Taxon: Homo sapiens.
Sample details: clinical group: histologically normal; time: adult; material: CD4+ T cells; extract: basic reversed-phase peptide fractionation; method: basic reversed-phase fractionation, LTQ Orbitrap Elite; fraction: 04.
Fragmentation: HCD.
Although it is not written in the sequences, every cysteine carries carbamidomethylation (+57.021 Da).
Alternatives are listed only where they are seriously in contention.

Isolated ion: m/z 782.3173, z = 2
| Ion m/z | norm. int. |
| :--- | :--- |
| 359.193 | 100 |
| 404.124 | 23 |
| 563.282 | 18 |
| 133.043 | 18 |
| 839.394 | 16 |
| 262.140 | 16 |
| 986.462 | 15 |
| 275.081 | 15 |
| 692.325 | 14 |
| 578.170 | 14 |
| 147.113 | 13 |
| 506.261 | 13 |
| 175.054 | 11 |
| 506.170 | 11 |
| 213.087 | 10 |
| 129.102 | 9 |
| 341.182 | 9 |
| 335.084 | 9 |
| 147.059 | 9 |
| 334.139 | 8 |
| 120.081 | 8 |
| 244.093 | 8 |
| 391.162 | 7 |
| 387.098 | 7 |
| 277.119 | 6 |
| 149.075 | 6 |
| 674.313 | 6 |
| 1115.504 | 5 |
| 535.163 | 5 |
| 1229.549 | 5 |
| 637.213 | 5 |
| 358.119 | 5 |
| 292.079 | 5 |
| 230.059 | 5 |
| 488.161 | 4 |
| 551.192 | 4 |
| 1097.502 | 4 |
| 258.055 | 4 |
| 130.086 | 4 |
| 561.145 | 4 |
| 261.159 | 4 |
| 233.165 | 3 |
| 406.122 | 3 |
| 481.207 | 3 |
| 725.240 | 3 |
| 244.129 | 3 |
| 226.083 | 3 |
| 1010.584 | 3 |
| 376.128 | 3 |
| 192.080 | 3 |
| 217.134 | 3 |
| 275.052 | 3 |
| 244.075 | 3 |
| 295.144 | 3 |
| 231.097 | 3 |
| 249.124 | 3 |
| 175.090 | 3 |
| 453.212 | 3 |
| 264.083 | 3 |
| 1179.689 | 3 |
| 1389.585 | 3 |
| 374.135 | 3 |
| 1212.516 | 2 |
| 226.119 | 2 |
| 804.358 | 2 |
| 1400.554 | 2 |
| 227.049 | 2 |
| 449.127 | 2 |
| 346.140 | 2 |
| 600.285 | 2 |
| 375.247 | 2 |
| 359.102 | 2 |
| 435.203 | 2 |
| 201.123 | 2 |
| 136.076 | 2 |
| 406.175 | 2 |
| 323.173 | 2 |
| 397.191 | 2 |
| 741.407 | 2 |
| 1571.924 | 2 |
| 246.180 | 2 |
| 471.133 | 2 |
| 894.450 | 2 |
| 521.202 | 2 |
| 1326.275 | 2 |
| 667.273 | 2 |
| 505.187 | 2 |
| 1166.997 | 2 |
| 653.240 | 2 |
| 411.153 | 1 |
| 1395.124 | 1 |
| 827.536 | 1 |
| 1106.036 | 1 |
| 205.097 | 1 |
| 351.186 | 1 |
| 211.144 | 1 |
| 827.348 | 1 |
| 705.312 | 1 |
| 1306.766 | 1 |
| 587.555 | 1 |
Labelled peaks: 147.113: y1; 262.140: y2; 359.193: y3; 506.261: y4; 563.282: y5; 692.325: y6; 839.394: y7; 986.462: y8; 1115.504: y9; 1229.549: y10; 1389.585: y11; 175.054: b1; 335.084: b2; 449.127: b3; 578.170: b4; 725.240: b5; 129.102: y1-H2O; 130.086: y1-NH3; 244.129: y2-H2O; 341.182: y3-H2O; 674.313: y6-H2O; 1097.502: y9-H2O; 1212.516: y10-NH3; 561.145: b4-NH3; 147.059: a1; 205.097: internal GF; 213.087: internal PD; 226.083: internal NE-H2O; 244.093: internal NE; 249.124: internal EF-CO; 275.081: internal CN; 277.119: internal EF; 295.144: internal FF; 334.139: internal FEG; 391.162: internal NEF; 404.124: internal CNE; 481.207: internal FFEG; 551.192: internal CNEF; 120.081: Imm-F; 133.043: Imm-C(cam)
Assignment: [Carbamyl]-MCNEFFEGFPDK
Conf.: high, 99%
Mods: carbamylation on the N-terminus
Chemical formula: C69H94N16O22S2
Theoretical neutral mass: 1562.6170 Da
Precursor mass error: +1.9 ppm
Source protein: Protein S100-A4 (S100A4, P26447)
Species: Homo sapiens
Stretches of unproven order: none